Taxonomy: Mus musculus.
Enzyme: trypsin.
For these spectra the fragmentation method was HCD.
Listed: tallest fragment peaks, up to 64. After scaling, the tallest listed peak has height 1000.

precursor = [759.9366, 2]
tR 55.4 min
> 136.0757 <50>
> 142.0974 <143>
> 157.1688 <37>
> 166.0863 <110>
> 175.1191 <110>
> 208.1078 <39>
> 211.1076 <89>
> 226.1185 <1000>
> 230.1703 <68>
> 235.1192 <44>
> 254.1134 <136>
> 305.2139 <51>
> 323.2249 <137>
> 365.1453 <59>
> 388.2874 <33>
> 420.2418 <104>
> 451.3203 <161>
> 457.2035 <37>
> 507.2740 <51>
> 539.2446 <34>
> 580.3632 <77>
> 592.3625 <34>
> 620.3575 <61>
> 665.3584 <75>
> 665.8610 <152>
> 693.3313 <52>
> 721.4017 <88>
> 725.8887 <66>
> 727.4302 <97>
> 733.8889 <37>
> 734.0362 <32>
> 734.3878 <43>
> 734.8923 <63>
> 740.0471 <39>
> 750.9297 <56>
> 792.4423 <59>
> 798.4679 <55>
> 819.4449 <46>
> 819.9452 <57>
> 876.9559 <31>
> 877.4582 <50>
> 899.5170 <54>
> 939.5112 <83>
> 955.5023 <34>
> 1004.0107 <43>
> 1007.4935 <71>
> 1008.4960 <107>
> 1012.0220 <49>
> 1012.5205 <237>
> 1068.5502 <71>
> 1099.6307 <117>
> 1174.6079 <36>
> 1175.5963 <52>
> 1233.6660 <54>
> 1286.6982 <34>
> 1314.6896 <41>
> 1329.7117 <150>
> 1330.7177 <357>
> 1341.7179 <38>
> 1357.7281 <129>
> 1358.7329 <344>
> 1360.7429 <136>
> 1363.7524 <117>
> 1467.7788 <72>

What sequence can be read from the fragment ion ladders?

Neutral precursor mass: 1517.859 Da, from m/z 759.9366 at charge 2+.

y-ion ladder, read starting at the C-terminus, from H2O plus a proton (19.018):
y1 451.3203: +432.3025 = K(+304.21)
y2 580.3632: +129.0429 = E
y3 727.4302: +147.0670 = F
y4 798.4679: +71.0377 = A
y5 899.5170: +101.0491 = T
y7 1099.6307: +200.1137 = a gap that fits L/I + S, or T + V (order open)
From the end of the y ladder to the whole peptide (MH+): 419.24 = D with the terminal +304.21

b ions in order from the N-terminus, measured from a proton (1.007):
b1 420.2418: +419.2345 = D with the terminal +304.21
b2 507.2740: +87.0322 = S
b3 620.3575: +113.0835 = L/I
b4 721.4017: +101.0442 = T
b5 792.4423: +71.0406 = A
b6 939.5112: +147.0689 = F
b7 1068.5502: +129.0390 = E
How far from the last b ion to MH+ minus water? 432.31 = K(+304.21)

Match: [TMTpro]-DSLTAFEK[TMTpro], calculated mass 1517.859 Da. The ladders do not distinguish L from I.

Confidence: very strong
What each peak is:
305.2139 cleaved tag
420.2418 b1
451.3203 y1
507.2740 b2
580.3632 y2
592.3625 a3
620.3575 b3
721.4017 b4
727.4302 y3
750.9297 precursor-H2O^2
792.4423 b5
798.4679 y4
899.5170 y5
939.5112 b6
1068.5502 b7
1099.6307 y7